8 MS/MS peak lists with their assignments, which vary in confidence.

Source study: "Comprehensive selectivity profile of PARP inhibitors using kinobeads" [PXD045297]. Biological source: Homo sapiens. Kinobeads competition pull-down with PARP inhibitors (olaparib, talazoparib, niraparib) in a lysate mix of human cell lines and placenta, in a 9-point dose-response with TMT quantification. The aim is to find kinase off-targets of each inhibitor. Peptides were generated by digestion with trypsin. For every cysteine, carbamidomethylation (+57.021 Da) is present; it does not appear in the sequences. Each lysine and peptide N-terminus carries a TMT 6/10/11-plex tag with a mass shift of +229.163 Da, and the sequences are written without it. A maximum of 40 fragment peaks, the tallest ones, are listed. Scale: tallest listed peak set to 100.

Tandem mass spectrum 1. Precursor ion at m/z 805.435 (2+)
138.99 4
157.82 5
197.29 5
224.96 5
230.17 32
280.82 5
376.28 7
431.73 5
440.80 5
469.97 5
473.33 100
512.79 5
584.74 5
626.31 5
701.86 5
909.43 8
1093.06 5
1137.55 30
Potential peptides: {"GYGSWEIDPK": "75%"}
Peak assignments: [(473.33, "y2"), (230.17, "whole tag"), (1137.55, "b8"), (909.43, "b6"), (376.28, "y1")]

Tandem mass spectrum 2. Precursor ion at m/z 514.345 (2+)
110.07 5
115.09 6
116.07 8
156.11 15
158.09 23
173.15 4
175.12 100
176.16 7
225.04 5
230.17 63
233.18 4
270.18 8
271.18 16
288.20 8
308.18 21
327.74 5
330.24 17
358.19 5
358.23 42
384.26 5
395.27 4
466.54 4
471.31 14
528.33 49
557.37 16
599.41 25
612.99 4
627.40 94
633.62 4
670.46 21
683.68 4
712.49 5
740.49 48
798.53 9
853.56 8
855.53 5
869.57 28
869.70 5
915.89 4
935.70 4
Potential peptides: {"QIGVILR": "99%"}
Theoretical neutral mass: 1026.6753 Da; Backbone bonds with an ion: 6 of 6
Peak assignments: [(175.12, "y1"), (627.40, "b4"), (230.17, "whole tag"), (528.33, "b3"), (740.49, "b5"), (358.23, "b1"), (599.41, "a4"), (158.09, "y1-NH3"), (670.46, "y6"), (330.24, "a1"), (557.37, "y5"), (271.18, "y2-NH3"), (471.31, "b2"), (288.20, "y2"), (270.18, "IGV internal"), (384.26, "y3-NH3"), (712.49, "a5")]

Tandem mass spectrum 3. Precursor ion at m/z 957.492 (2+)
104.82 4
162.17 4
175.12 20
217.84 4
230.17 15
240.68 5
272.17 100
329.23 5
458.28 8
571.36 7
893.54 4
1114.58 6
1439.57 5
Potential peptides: {"VELGTAGAGEVQEGDPR": "90%"}
Theoretical neutral mass: 1912.9693 Da; Backbone bonds with an ion: 6 of 16
Peak assignments: [(272.17, "y2"), (175.12, "y1"), (230.17, "whole tag"), (458.28, "b2"), (571.36, "b3"), (1114.58, "b10"), (329.23, "b1")]

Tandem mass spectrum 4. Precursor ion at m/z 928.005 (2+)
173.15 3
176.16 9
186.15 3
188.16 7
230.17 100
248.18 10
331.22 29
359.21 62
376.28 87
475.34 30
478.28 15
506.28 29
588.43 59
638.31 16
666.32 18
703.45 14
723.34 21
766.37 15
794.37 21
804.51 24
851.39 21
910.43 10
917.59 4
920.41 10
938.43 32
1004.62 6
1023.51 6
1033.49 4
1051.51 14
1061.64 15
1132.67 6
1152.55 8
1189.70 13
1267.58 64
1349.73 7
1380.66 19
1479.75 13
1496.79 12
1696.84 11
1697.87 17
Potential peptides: {"EFCGAGSITDLVK": "99%"}
Theoretical neutral mass: 1853.9963 Da; Backbone bonds with an ion: 12 of 12
Peak assignments: [(230.17, "whole tag"), (376.28, "y1"), (1267.58, "b10"), (359.21, "b1"), (588.43, "y3"), (938.43, "b7"), (475.34, "y2"), (506.28, "b2"), (331.22, "a1"), (804.51, "y5"), (851.39, "b6"), (723.34, "b4"), (794.37, "b5"), (1380.66, "b11"), (666.32, "b3"), (638.31, "a3"), (766.37, "a5"), (1061.64, "y8"), (478.28, "a2"), (1051.51, "b8"), (703.45, "y4"), (1189.70, "y10"), (1479.75, "b12"), (1496.79, "y12"), (920.41, "b7-H2O"), (910.43, "a7"), (1152.55, "b9"), (1349.73, "y11"), (1132.67, "y9"), (1004.62, "y7"), (1023.51, "a8"), (917.59, "y6"), (1033.49, "b8-H2O")]

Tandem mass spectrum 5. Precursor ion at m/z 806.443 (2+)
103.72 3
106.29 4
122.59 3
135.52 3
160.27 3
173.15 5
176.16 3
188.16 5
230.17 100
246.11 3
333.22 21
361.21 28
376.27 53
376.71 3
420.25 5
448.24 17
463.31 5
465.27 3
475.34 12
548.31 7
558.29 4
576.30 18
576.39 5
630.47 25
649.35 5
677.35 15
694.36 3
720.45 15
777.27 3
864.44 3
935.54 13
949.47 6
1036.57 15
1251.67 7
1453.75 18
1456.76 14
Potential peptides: {"MSQTQSGSTVK": "99%"}
Theoretical neutral mass: 1610.8704 Da; Backbone bonds with an ion: 9 of 10
Peak assignments: [(230.17, "whole tag"), (376.27, "y1"), (361.21, "b1"), (333.22, "a1"), (576.30, "b3"), (448.24, "b2"), (720.45, "y5"), (1036.57, "y8"), (677.35, "b4"), (935.54, "y7"), (475.34, "y2"), (1251.67, "y10"), (548.31, "a3"), (949.47, "b7"), (576.39, "y3"), (420.25, "a2"), (558.29, "b3-H2O"), (246.11, "GST internal")]

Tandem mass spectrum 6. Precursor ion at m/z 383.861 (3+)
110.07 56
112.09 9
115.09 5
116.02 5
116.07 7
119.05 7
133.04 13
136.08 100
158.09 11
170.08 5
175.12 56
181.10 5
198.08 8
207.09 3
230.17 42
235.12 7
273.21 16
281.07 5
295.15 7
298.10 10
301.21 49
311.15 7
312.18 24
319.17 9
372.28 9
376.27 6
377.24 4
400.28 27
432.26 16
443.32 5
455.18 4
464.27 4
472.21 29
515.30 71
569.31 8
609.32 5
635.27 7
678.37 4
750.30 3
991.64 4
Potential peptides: {"AVDYCHR": "99%"}
Theoretical neutral mass: 1148.5600 Da; Backbone bonds with an ion: 6 of 6
Peak assignments: [(136.08, "immonium Y"), (515.30, "b3"), (110.07, "immonium H"), (175.12, "y1"), (301.21, "b1"), (230.17, "whole tag"), (472.21, "y3"), (400.28, "b2"), (312.18, "y2"), (273.21, "a1"), (133.04, "immonium C(cam)"), (158.09, "y1-NH3"), (298.10, "CH internal"), (112.09, "immonium R-NH3"), (372.28, "a2"), (295.15, "y2-NH3"), (635.27, "y4"), (455.18, "y3-NH3"), (678.37, "b4"), (750.30, "y5")]

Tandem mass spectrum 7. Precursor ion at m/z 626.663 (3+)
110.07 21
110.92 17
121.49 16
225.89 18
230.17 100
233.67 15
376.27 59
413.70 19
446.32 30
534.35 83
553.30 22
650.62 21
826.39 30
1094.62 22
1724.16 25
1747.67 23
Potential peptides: {"GHESGELNQYSAK": "85%"}
Theoretical neutral mass: 1876.9685 Da; Backbone bonds with an ion: 4 of 12
Peak assignments: [(230.17, "whole tag"), (534.35, "y3"), (376.27, "y1"), (826.39, "b6"), (553.30, "b3"), (110.07, "immonium H"), (413.70, "b6^2")]

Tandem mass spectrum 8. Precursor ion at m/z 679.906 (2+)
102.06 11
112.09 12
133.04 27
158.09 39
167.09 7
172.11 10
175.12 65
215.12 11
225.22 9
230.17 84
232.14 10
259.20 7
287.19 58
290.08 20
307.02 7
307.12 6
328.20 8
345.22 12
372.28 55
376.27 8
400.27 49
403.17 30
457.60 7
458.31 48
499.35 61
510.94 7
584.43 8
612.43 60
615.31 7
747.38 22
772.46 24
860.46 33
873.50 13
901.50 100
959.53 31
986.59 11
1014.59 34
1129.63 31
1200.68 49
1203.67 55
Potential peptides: {"GIVLCEIIGR": "99%"}
Theoretical neutral mass: 1357.7954 Da; Backbone bonds with an ion: 9 of 9
Peak assignments: [(901.50, "b6"), (230.17, "whole tag"), (175.12, "y1"), (499.35, "b3"), (612.43, "b4"), (287.19, "b1"), (372.28, "a2"), (400.27, "b2"), (458.31, "y4"), (158.09, "y1-NH3"), (1014.59, "b7"), (860.46, "y7"), (959.53, "y8"), (403.17, "LCE internal"), (133.04, "immonium C(cam)"), (772.46, "b5"), (747.38, "y6"), (290.08, "CE internal"), (873.50, "a6"), (345.22, "y3"), (112.09, "immonium R-NH3"), (215.12, "y2-NH3"), (102.06, "immonium E"), (986.59, "a7"), (232.14, "y2"), (584.43, "a4"), (328.20, "y3-NH3"), (259.20, "a1")]